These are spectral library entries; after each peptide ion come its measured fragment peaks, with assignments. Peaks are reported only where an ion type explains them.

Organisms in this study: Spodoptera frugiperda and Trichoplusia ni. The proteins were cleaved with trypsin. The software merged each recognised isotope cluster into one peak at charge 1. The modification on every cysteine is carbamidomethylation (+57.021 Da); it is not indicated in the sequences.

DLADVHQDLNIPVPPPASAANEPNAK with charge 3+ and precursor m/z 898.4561
[110.072, 6] (H immonium)
[129.102, 6] (y1-H2O)
[130.086, 4] (y1-NH3)
[147.113, 7] (y1)
[167.118, 5] (internal-PP-CO)
[169.097, 5] (internal-PA)
[169.134, 10] (internal-PV-CO)
[195.113, 8] (internal-PP)
[197.129, 5] (internal-PV)
[201.123, 12] (a2)
[212.103, 4] (internal-PN)
[218.150, 4] (y2)
[229.118, 5] (b2)
[256.129, 7] (internal-PAS)
[429.246, 14] (y4)
[651.312, 7] (b6)
[743.369, 4] (y7)
[779.367, 8] (b7)
[894.398, 10] (b8)
[901.440, 8] (y9)
[972.475, 5] (y10)
[1007.482, 12] (b9)
[1069.528, 41] (y11)
[1093.523, 4] (a10)
[1103.511, 5] (b10-H2O)
[1121.523, 35] (b10)
[1166.581, 85] (y12)
[1216.589, 6] (b11-H2O)
[1234.606, 29] (b11)
[1263.633, 100] (y13)
[1430.726, 7] (b13)
Certainty: 99%